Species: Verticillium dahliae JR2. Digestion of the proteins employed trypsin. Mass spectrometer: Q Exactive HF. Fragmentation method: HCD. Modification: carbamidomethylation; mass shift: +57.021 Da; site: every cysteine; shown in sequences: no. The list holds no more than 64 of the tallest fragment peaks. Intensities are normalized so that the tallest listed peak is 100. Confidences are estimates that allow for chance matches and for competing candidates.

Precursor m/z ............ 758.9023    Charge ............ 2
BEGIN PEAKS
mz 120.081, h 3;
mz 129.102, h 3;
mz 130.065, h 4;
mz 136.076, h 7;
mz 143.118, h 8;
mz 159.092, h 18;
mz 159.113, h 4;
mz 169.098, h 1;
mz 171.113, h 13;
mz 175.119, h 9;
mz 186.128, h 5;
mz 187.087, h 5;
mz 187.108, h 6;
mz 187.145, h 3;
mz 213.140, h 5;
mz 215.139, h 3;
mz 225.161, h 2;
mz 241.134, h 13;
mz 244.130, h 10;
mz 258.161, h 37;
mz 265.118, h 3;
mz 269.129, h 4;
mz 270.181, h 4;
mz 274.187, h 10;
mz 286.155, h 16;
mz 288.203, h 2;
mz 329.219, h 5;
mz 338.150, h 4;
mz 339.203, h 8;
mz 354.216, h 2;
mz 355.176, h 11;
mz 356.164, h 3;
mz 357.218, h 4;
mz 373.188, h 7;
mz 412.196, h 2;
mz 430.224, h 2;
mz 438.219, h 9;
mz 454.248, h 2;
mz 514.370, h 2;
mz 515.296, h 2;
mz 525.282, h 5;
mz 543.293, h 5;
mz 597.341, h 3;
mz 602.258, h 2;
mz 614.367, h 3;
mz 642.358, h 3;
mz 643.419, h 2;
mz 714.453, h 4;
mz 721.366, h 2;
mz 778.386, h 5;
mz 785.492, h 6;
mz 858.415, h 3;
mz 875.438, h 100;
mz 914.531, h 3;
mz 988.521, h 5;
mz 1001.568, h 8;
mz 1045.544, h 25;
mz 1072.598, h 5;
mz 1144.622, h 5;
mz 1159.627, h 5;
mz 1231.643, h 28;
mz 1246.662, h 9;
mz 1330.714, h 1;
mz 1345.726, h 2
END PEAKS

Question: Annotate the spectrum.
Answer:
175.119,y1 +R
274.187,y2 +V
721.366,y7
778.386,y8 +G
875.438,y9 +P
438.219,y9++
988.521,y10 +L
1045.544,y11 +G
1144.622,y12 +V
1231.643,y13 +S
1330.714,y14 +V
286.155,b2 +WV
373.188,b3 +S
642.358,b6 +VGL
858.415,y9-NH3
355.176,b3-H2O
454.248,b4-H2O
258.161,a2
614.367,a6
143.118,GL-CO internal
159.113,VS-CO internal
169.098,VS-H2O internal
171.113,GL internal
187.108,VS internal
244.130,SVG internal
270.181,VGL internal
120.081,F immonium
159.092,W immonium

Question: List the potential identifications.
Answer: WVSVGLPGGGGFEVR 99%

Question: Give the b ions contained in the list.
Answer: b2, b3 and b6.

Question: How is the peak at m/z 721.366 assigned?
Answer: m/z 721.366 = y7; the last 7 residues (GGGFEVR), charge 1+.